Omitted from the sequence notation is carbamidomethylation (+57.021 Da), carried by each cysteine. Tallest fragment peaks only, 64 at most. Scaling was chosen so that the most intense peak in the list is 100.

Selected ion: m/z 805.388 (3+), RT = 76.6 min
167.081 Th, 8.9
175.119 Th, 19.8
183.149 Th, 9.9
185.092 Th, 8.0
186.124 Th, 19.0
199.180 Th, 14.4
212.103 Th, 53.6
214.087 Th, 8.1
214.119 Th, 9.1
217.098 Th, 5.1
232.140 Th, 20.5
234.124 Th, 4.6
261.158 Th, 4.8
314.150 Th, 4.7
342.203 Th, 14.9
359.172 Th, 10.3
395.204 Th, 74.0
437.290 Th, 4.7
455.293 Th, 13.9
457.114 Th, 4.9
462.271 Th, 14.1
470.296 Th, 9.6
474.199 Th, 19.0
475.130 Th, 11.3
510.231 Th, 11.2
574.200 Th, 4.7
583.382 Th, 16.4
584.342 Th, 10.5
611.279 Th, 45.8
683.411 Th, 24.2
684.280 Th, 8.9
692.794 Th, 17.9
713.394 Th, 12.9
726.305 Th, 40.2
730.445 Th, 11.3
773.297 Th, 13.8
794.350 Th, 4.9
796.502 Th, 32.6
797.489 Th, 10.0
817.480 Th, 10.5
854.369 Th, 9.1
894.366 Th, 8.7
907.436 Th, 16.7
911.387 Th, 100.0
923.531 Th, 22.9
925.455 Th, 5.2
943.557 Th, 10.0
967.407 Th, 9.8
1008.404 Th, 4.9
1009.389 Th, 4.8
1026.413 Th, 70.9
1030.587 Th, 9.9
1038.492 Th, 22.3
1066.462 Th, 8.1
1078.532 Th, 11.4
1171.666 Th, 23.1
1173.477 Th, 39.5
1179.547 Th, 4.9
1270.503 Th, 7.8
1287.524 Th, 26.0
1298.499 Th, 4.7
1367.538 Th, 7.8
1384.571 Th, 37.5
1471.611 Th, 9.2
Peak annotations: 175.119 y1, 232.140 y2, 395.204 y3, 510.231 y4, 611.279 y5, 726.305 y6, 854.369 y7, 911.387 y8, 1026.413 y9, 1173.477 y10, 1287.524 y11, 1384.571 y12, 692.794 y12^2+, 1471.611 y13, 214.119 b2, 455.293 b4, 584.342 b5, 683.411 b6, 342.203 b6^2+, 796.502 b7, 943.557 b8, 1030.587 b9, 894.366 y8-NH3, 1008.404 y9-H2O, 1009.389 y9-NH3, 1270.503 y11-NH3, 1367.538 y12-NH3, 684.280 y12-NH3^2+, 437.290 b4-H2O, 186.124 a2, 167.081 SP-H2O internal, 185.092 SP internal, 212.103 PN internal, 261.158 LF internal, 359.172 PNF internal, 470.296 VKLE internal, 474.199 PNFD internal
Best candidate: NVKLEVLFSPNFDGQDTDYGR (90%)
Modified residues: none | Formula: C107H160N28O36 | Intensity explained: 74% | Cleavages seen: 18 of 20 | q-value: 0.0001 | Residues the ladder does not order: N1-V2, K3-L4

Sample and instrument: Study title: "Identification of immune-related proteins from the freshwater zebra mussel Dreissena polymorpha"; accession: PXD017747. Species: Dreissena polymorpha. Digestion: trypsin. Data were collected on Q Exactive HF.